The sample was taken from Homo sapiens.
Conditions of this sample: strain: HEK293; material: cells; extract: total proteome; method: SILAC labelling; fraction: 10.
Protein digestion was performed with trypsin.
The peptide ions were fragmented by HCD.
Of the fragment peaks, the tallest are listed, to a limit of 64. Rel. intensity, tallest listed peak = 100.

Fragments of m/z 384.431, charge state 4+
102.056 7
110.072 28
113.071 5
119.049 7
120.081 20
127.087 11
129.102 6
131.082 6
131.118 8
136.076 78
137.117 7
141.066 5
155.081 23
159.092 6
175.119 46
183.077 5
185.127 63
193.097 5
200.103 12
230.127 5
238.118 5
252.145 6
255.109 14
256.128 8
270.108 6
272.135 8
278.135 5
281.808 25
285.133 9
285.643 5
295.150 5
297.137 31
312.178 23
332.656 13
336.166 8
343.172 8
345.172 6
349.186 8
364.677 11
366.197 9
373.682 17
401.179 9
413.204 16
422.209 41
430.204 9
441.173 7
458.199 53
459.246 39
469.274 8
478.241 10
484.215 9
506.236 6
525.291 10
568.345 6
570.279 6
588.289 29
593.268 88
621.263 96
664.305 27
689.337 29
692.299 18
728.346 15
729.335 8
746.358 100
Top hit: DREGYAPGTEFHR
Est. probability: 99%
Alternatives: -
Molecular formula: C66H95N21O22
Explained intensity: 79%
Backbone bonds with an ion: 11 of 12
From protein: Caspase-2 (CASP2, P42575)
Protein positions: 416-428
Species: Homo sapiens
Residues whose order the peaks leave open: D1-R2
Marked peaks: 102.056 = imm E, 110.072 = imm H, 120.081 = imm F, 127.087 = internal PG-CO, 136.076 = imm Y, 155.081 = internal PG, 175.119 = y1, 230.127 = y3++, 238.118 = internal PGT-H2O, 255.109 = b2-NH3, 256.128 = internal PGT, 272.135 = b2, 281.808 = y7+++, 285.133 = internal FH, 285.643 = y4-H2O++, 295.150 = y2-NH3, 312.178 = y2, 336.166 = y5-H2O++, 343.172 = internal REG, 345.172 = y5++, 364.677 = y6-H2O++, 373.682 = y6++, 401.179 = b3, 413.204 = y7-H2O++, 422.209 = y7++, 430.204 = a4, 441.173 = b4-NH3, 458.199 = b4, 459.246 = y3, 506.236 = internal REGY, 570.279 = y4-H2O, 588.289 = y4, 593.268 = a5, 621.263 = b5, 664.305 = a6, 689.337 = y5, 692.299 = b6, 728.346 = y6-H2O, 729.335 = y6-NH3, 746.358 = y6